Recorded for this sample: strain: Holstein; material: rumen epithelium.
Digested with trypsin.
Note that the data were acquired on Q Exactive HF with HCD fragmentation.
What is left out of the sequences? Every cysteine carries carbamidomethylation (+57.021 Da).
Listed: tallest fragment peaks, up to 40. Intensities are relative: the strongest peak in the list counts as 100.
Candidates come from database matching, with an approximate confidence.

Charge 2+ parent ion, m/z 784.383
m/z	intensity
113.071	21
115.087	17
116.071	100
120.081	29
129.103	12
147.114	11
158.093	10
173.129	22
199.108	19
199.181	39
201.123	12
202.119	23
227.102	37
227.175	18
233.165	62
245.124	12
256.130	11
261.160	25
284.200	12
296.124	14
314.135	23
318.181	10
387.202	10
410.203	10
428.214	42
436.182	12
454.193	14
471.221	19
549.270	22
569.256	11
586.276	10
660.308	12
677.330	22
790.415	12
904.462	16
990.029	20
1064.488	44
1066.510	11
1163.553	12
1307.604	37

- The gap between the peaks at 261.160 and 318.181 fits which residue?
  Here the gap is 57.021, a match for glycine (G) with its residue mass of 57.021.

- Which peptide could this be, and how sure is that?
  LFGSVCNIQCLEK
P(correct): 0.99
Alternative assignments: none found

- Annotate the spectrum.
  120.081 [imm. F], 129.103 [y1-H2O], 147.114 [y1], 233.165 [a2], 261.160 [b2], 318.181 [b3], 387.202 [b4-H2O], 549.270 [y4], 660.308 [y5-NH3], 677.330 [y5], 790.415 [y6], 904.462 [y7], 1064.488 [y8], 1163.553 [y9], 1307.604 [y11]

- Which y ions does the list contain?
  y1, y4, y5, y6, y7, y8, y9 and y11.

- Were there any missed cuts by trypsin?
  Zero.

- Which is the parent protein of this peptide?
  Thiopurine S-methyltransferase (TPMT, Q17QQ2), residues 207 to 219.

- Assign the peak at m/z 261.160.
  The peak at m/z 261.160 is assigned to b2, which represents the first 2 residues (LF), charge 1+.